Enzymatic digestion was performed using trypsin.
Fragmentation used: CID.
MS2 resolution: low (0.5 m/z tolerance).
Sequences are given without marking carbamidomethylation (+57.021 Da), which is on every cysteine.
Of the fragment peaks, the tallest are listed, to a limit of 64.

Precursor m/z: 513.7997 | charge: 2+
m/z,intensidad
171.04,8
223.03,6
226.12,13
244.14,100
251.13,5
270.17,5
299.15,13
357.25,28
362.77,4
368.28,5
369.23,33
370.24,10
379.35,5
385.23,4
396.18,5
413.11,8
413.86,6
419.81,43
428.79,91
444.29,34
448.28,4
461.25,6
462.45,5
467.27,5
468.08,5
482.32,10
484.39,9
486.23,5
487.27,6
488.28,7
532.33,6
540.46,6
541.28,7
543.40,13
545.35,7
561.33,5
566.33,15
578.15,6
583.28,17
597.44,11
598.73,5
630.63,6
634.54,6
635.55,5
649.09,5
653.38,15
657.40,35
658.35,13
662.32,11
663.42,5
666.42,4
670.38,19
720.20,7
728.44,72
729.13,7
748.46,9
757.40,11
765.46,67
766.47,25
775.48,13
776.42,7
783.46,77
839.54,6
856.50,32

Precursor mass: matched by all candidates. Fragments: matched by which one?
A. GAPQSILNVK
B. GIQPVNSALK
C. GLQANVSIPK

The answer is C.

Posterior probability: 99%
Interpreted peaks: y2 = 244.14 | y3 = 357.25 | y4 = 444.29 | y5 = 543.40 | y6 = 657.40 | y7 = 728.44 | y8 = 856.50 | y8 2+ = 428.79 | b2 = 171.04 | b3 = 299.15 | b4 = 370.24 | b5 = 484.39 | b6 = 583.28 | b7 = 670.38 | b8 = 783.46 | y2-H2O = 226.12 | y8-NH3 = 839.54 | b5-NH3 = 467.27 | b6-NH3 = 566.33 | b7-NH3 = 653.38 | b8-H2O = 765.46 | y6 M+1 = 658.35 | b8-H2O M+1 = 766.47